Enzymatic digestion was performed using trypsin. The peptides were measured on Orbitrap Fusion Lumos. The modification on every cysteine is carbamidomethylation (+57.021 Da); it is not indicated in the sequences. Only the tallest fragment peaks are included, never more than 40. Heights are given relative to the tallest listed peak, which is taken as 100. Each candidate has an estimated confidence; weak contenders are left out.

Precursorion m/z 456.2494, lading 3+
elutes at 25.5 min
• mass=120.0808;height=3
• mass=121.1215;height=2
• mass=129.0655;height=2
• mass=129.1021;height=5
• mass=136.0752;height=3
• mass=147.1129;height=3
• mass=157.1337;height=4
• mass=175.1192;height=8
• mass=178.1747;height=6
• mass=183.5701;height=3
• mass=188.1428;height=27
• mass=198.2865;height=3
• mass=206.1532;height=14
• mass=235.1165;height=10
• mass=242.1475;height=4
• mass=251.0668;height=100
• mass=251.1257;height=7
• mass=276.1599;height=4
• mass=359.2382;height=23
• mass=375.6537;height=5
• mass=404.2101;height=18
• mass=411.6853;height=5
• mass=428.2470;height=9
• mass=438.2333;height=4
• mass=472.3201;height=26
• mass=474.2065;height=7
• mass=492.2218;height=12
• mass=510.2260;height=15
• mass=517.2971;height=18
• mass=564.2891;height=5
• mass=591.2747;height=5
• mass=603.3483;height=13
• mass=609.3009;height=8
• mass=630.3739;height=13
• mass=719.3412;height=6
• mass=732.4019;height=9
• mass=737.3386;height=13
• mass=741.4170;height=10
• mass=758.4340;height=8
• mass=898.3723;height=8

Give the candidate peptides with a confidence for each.
HPSSTVQILGAEK
Conf.: very high

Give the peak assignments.
147.1129 -> y1+, 276.1599 -> y2+, 404.2101 -> y4+, 517.2971 -> y5+, 630.3739 -> y6+, 758.4340 -> y7+, 235.1165 -> b2+, 510.2260 -> b5+, 609.3009 -> b6+, 737.3386 -> b7+, 129.1021 -> y1-H2O+, 741.4170 -> y7-NH3+, 492.2218 -> b5-H2O+, 591.2747 -> b6-H2O+, 719.3412 -> b7-H2O+, 242.1475 -> int LGA

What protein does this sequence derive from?
Nucleolar protein 58 (nop5, Q9VM69), residues 312 to 324; number of other genes with the same peptide: 1.

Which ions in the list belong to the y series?
y1, y2, y4, y5, y6 and y7.

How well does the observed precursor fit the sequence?
Computed m/z 456.2490, giving +0.8 ppm error.